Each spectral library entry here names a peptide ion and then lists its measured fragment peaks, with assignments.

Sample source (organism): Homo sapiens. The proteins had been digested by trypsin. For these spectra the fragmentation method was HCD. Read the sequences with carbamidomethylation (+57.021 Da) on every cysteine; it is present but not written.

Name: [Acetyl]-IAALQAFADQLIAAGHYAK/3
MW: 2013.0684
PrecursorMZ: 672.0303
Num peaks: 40
101.071 9 immonium Q
120.080 35 immonium F
128.106 57 a(1)
171.149 9
191.117 10 AF-CO internal
199.143 35 a(2)
209.127 15 b(2)-H2O
218.149 8 y(2)
219.110 10 AF internal
227.138 71 b(2)
242.149 13 LQ internal
244.091 10 DQ internal
298.174 100 b(3)
313.185 23 ALQ internal
315.128 9 ADQ internal
347.168 8 QAF internal
381.211 8 y(3)
384.222 8 AALQ internal
411.259 22 b(4)
500.224 10
518.272 10 y(4)
539.313 13 b(5)
571.260 8
575.291 27 y(5)
610.353 49 b(6)
646.326 37 y(6)
717.363 79 y(7)
738.380 11 y(14)++
757.435 8
793.401 11 y(15)-H2O++
793.900 13 y(15)-NH3++
802.397 9
828.456 8 b(8)
830.447 70 y(8)
943.531 36 y(9)
1071.584 11 y(10)
1186.610 28 y(11)
1257.655 31 y(12)
1404.720 19 y(13)
1475.730 13
Posterior probability: 99%

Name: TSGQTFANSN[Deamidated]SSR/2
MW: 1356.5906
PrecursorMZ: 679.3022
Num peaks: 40
101.071 20 immonium Q
110.071 17
120.081 16 immonium F
129.102 49
161.092 35 a(2)
171.077 11 b(2)-H2O
175.119 42 y(1)
186.087 23 GQ internal
189.087 51 b(2)
228.097 17 b(3)-H2O
258.156 15
263.134 26
269.125 10 GQT-H2O internal
287.135 12 GQT internal
322.187 37
349.182 100 y(3)
356.157 14 b(4)-H2O
374.169 17 b(4)
457.202 10 b(5)-H2O
464.210 22 y(4)
530.232 11
547.746 11 y(10)-H2O++
551.240 31 y(5)
576.264 9
576.753 10 y(11)-NH3++
584.792 21
614.333 16
615.327 88
646.788 12
647.287 13
648.265 11
662.293 10
665.284 56 y(6)
670.298 12 p-H2O++
670.784 10 p-NH3++
671.286 14 p-NH3++ isotope
736.322 83 y(7)
883.389 78 y(8)
984.435 62 y(9)
1169.506 12 y(11)
Posterior probability: 99%

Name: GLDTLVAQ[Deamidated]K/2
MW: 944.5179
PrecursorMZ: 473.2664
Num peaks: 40
110.071 7
120.081 11
129.102 26 y(1)-H2O
130.086 11 y(1)-NH3
131.081 7
136.076 8
143.118 100 a(2)
147.113 23 y(1)
159.076 7
169.133 3
171.113 28 b(2)
173.129 4
175.119 8
187.144 4 TL-CO internal
197.129 3 TL-H2O internal
201.123 10 LD-CO internal
210.080 4
215.139 7 TL internal
217.082 7 DT internal
229.119 3 LD internal
240.134 3
246.181 3
258.145 14 a(3)
276.155 8 y(2)
286.139 4 b(3)
312.154 16
330.165 13 y(3)-NH3
347.192 32 y(3)
387.189 3 b(4)
429.235 7 y(4)-NH3
446.261 25 y(4)
464.960 3
559.343 14 y(5)
660.396 23 y(6)
707.274 7
757.402 16 y(7)-H2O
774.426 4
775.287 3
775.420 65 y(7)
858.387 3
Posterior probability: 99%

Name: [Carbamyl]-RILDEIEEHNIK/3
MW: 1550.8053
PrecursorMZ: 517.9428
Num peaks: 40
102.055 28 immonium E
110.071 13 immonium H
120.081 5
129.102 16 y(1)-H2O
130.086 13 y(1)-NH3
143.118 29
147.113 16 y(1)
200.114 5 b(1)
211.181 4
215.139 5
252.109 6 HN internal
256.202 23
258.109 5
260.197 5 y(2)
313.199 6 b(2)
374.240 13 y(3)
381.152 5 EHN internal
426.283 9 b(3)
506.309 5
510.194 10 EEHN internal
511.299 18 y(4)
524.283 6 b(4)-NH3
541.310 48 b(4)
621.337 6
622.332 6 y(5)-H2O
623.279 10
627.346 6
640.342 25 y(5)
642.357 9 a(5)
653.325 13 b(5)-NH3
670.352 100 b(5)
749.421 5
750.379 32
769.385 46 y(6)
783.437 18 b(6)
863.464 11
882.471 6 y(7)
912.480 8 b(7)
935.522 7
1041.520 6 b(8)
Posterior probability: 99%